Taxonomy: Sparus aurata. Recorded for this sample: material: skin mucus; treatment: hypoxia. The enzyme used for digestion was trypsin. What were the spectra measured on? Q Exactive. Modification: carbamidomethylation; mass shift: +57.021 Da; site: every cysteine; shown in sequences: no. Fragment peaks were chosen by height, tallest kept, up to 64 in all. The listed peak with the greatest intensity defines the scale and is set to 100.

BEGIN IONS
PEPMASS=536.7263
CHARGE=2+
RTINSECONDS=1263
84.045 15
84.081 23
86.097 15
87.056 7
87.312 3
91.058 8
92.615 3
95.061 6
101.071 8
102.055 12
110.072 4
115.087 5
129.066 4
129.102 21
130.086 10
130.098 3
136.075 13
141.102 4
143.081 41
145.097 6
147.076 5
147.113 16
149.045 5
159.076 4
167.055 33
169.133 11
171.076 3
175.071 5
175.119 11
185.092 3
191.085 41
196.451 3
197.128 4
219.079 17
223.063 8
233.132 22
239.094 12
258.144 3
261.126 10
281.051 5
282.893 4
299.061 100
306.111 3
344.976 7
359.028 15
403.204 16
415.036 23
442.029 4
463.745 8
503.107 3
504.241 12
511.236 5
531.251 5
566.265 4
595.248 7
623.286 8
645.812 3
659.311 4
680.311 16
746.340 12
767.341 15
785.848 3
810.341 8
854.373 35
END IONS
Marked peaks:
175.119	y1+
403.204	y5+
566.265	y6+
623.286	y7+
680.311	y8+
767.341	y9+
854.373	y10+
219.079	b2+
306.111	b3+
191.085	a2+
136.075	imm Y
Rank 1: SMSSGGYGGGGR
Chance of being right: 99%
Mods: none
Calculated monoisotopic mass: 1071.4404 Da
Error: -2.2 ppm
Explained intensity: 24%
Bond coverage: 7 of 11
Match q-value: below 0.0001
Protein match: Keratin, type I cytoskeletal 13-like (LOC115575999, A0A671WEC4)
Species: Sparus aurata
Observed mass: 1071.438 Da
Order taken from the database: S1-M2